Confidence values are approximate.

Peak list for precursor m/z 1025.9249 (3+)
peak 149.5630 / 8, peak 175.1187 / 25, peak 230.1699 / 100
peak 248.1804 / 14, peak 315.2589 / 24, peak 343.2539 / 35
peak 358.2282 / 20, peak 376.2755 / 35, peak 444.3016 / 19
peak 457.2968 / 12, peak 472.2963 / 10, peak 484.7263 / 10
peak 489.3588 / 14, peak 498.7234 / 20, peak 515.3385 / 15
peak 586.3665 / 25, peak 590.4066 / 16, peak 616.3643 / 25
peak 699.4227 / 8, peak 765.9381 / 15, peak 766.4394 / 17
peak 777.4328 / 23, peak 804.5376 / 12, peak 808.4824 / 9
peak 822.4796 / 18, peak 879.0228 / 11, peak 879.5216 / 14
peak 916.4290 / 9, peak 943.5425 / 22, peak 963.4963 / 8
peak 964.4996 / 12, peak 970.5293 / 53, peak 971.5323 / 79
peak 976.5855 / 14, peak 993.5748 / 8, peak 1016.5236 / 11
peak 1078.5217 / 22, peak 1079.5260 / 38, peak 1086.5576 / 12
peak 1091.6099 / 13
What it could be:
  (+229.16)-QVANMTK(+229.16)PTTIIEVN(+0.98)GDTITIK(+229.16) | 98%
Modifications: a TMT 6/10/11-plex tag on the N-terminus, a TMT 6/10/11-plex tag on K7, deamidation on N15 and a TMT 6/10/11-plex tag on K22
Calculated monoisotopic mass: 3074.7506 Da
Precursor mass error: +0.7 ppm
Bonds covered: 13 of 21
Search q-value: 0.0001
Neutral mass: 3074.753 Da
Stretches of unproven order: A3-K7, P8-T10, G16-D17, T18-I19
Peak annotations:
376.2755: y1
489.3588: y2
590.4066: y3
804.5376: y5
976.5855: y7
1091.6099: y8
358.2282: b1
457.2968: b2
616.3643: b7(2+)
765.9381: b10(2+)
822.4796: b11(2+)
879.0228: b12(2+)
943.5425: b13(2+)
230.1699: tag ion
766.4394: b10(2+)+i
879.5216: b12(2+)+i

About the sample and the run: The sample material stems from Sus scrofa domesticus. Proteins were subjected to digestion with trypsin. Instrument = Orbitrap Fusion; fragmentation = HCD.